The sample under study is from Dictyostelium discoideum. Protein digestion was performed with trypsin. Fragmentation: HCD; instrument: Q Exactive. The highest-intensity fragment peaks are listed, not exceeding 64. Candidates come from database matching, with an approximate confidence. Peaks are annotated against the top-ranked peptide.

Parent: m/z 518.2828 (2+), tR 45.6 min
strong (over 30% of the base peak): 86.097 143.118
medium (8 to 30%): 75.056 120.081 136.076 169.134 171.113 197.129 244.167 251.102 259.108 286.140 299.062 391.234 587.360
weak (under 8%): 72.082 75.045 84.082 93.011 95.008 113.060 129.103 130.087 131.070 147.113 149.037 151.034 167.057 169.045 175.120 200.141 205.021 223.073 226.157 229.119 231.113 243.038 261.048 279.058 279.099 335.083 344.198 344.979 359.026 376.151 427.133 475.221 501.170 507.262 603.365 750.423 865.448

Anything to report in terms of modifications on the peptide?
No, there is none to report.

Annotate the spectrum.
  147.113 y1+ +K
  244.167 y2+ +P
  391.234 y3+ +F
  587.360 y5+ +PV
  750.423 y6+ +Y
  865.448 y7+ +D
  171.113 b2+ +GI
  286.140 b3+ +D
  129.103 y1-H2O+
  130.087 y1-NH3+
  226.157 y2-H2O+
  143.118 a2+
  169.134 int(PV-CO)
  197.129 int(PV)
  229.119 int(ID)
  251.102 int(DY-CO)
  279.099 int(DY)
  344.198 int(PVF)
  376.151 int(DYP)
  475.221 int(DYPV)
  507.262 int(YPVF)
  72.082 immonium V
  84.082 immonium K-NH3
  86.097 immonium L/I
  120.081 immonium F
  136.076 immonium Y

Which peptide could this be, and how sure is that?
GIDYPVFPK (secure)

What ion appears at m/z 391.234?
The m/z 391.234 peak is y3+, meaning the last 3 residues (FPK), charge 1+.